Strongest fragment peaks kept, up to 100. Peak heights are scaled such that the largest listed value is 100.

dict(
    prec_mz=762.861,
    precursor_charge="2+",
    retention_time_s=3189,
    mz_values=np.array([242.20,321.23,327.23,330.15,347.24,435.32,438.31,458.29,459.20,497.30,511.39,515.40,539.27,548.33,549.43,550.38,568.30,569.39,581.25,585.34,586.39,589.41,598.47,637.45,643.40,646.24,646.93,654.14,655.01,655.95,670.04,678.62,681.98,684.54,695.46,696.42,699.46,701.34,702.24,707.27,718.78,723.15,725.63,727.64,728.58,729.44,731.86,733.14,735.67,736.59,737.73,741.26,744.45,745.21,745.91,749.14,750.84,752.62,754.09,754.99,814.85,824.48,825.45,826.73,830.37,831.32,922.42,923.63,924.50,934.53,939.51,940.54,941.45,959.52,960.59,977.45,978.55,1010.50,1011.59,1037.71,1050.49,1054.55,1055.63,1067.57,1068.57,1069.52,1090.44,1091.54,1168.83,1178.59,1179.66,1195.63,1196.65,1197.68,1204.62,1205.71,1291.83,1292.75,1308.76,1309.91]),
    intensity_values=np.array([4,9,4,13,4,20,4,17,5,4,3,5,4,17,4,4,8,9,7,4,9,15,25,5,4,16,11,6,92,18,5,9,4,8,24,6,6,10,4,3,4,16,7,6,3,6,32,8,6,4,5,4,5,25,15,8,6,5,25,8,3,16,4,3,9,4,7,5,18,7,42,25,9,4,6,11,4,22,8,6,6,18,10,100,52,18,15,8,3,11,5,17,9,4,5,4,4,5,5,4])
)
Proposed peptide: SELQGADEFLNSSK (prob. 99%)
Molecular formula: C64H101N17O26
Calculated mass: 1523.7104 Da
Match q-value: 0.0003
Precursor neutral mass: 1523.707 Da
Residues whose order the peaks leave open: S1-E2, S12-K14
Matched peaks: y10 (1067.57), y12^2 (655.01), y10 iso1 (1068.57), y8 (939.51), parent-18^2 (754.09), y11^2 (598.47), y8 iso1 (940.54), y6 (695.46), y9 (1010.50), y4 (435.32), y5 (548.33), b4 (458.29), y11 (1195.63), y7 (824.48), b10 (1090.44), b3 (330.15), y11-17 (1178.59), b9 (977.45), b7 (701.34), b8 (830.37), y11 iso1 (1196.65), y3 (321.23), b6 (586.39), b6-17 (569.39), y9 iso1 (1011.59), b10 iso1 (1091.54), b6-18 (568.30), y10-17 (1050.49), y6 iso1 (696.42), b11 (1204.62), y12 (1308.76), b5 (515.40), b4 iso1 (459.20), y11-17 iso1 (1179.66), b5-18 (497.30), b8 iso1 (831.32), y5 iso1 (549.43), b9-18 (959.52), b7 iso1 (702.24), b9 iso1 (978.55), y12 iso1 (1309.91), b11 iso1 (1205.71), y7 iso1 (825.45)

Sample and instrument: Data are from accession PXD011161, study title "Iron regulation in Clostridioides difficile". Species sampled: Clostridioides difficile 050-P50-2011. Experimental condition: material: cells (cytoplasmic proteome); genotype: wild type; treatment: high iron; dose: 15 µM iron; time: exponential growth phase; medium: Clostridium difficile minimal medium (CDMM). The protein sample was treated with trypsin for digestion. Fragmentation: CID; instrument: LTQ Orbitrap Elite. The fragment scans are low resolution (about ±0.5 m/z).